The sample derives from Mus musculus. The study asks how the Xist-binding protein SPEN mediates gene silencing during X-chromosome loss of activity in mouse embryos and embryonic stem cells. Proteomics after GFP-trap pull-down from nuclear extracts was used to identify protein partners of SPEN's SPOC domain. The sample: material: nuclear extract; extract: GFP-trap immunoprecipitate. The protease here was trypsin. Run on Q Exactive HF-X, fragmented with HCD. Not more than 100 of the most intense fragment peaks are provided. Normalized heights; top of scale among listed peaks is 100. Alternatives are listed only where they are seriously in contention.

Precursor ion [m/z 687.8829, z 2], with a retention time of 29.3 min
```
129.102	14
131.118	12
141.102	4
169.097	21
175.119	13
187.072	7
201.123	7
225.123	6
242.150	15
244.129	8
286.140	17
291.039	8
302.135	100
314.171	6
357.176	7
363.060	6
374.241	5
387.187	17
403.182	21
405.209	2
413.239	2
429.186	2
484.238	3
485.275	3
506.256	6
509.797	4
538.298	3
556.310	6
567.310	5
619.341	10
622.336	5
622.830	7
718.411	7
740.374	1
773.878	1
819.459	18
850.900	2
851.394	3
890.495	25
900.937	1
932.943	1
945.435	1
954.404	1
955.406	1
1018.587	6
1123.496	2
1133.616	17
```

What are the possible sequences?
- LQDKATVLTTER, near certain

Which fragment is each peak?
[(175.119, "y1+ +R"), (405.209, "y3+ +TE"), (506.256, "y4+ +T"), (619.341, "y5+ +L"), (718.411, "y6+ +V"), (819.459, "y7+ +T"), (890.495, "y8+ +A"), (1018.587, "y9+ +K"), (509.797, "y9++"), (1133.616, "y10+ +D"), (567.310, "y10++"), (242.150, "b2+ +LQ"), (357.176, "b3+ +D"), (485.275, "b4+ +K"), (556.310, "b5+ +A"), (622.336, "y11-H2O++"), (622.830, "y11-NH3++"), (225.123, "b2-NH3+"), (538.298, "b5-H2O+")]

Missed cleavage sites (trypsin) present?
No cut occurred after K4, so the count is 1.

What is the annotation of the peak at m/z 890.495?
The identity of the m/z 890.495 peak is y8+: the last 8 residues (ATVLTTER), charge 1+.

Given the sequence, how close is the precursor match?
The calculated m/z equals 687.8830; accordingly, the error equals -0.1 ppm.